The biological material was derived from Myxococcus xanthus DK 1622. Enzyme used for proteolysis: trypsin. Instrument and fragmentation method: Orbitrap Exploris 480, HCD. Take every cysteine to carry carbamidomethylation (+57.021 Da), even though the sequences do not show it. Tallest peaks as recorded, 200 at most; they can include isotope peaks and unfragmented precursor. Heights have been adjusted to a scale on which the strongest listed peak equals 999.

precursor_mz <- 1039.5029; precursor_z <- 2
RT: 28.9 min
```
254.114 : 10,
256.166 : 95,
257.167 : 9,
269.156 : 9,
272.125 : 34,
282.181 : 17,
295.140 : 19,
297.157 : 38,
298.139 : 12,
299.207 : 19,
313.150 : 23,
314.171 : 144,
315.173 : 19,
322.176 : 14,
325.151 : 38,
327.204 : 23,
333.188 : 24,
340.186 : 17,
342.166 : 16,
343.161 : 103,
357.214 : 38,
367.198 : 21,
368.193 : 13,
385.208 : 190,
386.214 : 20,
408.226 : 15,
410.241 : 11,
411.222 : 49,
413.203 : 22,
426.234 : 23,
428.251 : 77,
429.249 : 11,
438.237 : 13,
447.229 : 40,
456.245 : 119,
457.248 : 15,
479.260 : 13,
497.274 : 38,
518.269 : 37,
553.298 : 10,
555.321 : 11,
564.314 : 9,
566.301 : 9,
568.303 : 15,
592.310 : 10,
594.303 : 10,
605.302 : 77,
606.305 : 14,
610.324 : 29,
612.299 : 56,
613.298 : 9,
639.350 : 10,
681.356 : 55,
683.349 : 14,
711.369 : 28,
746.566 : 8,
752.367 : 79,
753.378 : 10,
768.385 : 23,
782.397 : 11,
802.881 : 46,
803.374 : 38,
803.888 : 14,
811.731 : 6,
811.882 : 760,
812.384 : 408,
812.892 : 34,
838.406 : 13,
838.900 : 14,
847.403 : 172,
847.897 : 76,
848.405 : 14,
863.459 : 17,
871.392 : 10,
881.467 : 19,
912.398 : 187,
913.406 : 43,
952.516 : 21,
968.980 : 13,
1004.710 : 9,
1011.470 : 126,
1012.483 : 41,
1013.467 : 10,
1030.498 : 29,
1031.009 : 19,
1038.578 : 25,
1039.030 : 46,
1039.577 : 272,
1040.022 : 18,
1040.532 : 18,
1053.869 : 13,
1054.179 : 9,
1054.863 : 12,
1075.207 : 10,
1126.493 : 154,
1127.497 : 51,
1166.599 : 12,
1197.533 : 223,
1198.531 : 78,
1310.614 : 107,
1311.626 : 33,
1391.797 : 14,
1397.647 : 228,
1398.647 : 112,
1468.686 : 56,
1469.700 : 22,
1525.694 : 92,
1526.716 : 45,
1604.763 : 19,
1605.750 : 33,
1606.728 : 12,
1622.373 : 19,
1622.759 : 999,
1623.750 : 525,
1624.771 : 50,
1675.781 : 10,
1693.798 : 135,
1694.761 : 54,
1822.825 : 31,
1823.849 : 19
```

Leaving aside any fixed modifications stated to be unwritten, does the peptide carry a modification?
Modifications to report: none.

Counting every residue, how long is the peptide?
Residues: 21.

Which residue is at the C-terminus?
That is arginine (R).

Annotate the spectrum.
1622.759,y16
811.882,y16^2
1623.750,y16 M+1
812.384,y16^2 M+1
1397.647,y13
1197.533,y11
385.208,b4
912.398,y8
847.403,y17^2
1126.493,y10
314.171,int(ALE)
1693.798,y17
1011.470,y9
456.245,b5
1398.647,y13 M+1
1310.614,y12
256.166,b3
1525.694,y15
752.367,y7
1198.531,y11 M+1
428.251,a5
605.302,y6
847.897,y17^2 M+1
1468.686,y14
681.356,b8
1127.497,y10 M+1
411.222,int(LEAP)
802.881,y16-18^2
913.406,y8 M+1
447.229,y4
297.157,int(APGA)
357.214,a4
497.274,int(PGASLA)
518.269,y5
812.892,y16^2 M+2
1311.626,y12 M+1
1822.825,y18
1030.498,parent-18^2
610.324,b7
333.188,y3
426.234,int(PGASL)
313.150,int(PGAS)
768.385,b9
1469.700,y14 M+1
952.516,b11
367.198,b4-18
386.214,b4 M+1
881.467,b10
315.173,int(ALE) M+1
1604.763,y16-18
1031.009,parent-18^2 M+1
863.459,b10-18
457.248,b5 M+1
606.305,y6 M+1
848.405,y17^2 M+2
438.237,b5-18
1166.599,b13
298.139,int(EAP)
553.298,b6
592.310,b7-18
1675.781,y17-18
257.167,b3 M+1

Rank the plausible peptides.
#1 AALEAPGASLADVCFSANTGR [confident]

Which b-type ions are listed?
b3, b4, b5, b6, b7, b8, b9, b10, b11 and b13.

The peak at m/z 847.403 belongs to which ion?
m/z 847.403 is y17^2: the last 17 residues (APGASLADVCFSANTGR), charge 2+.

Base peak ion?
Peak at m/z 1622.759, assigned y16: the last 16 residues (PGASLADVCFSANTGR), charge 1+.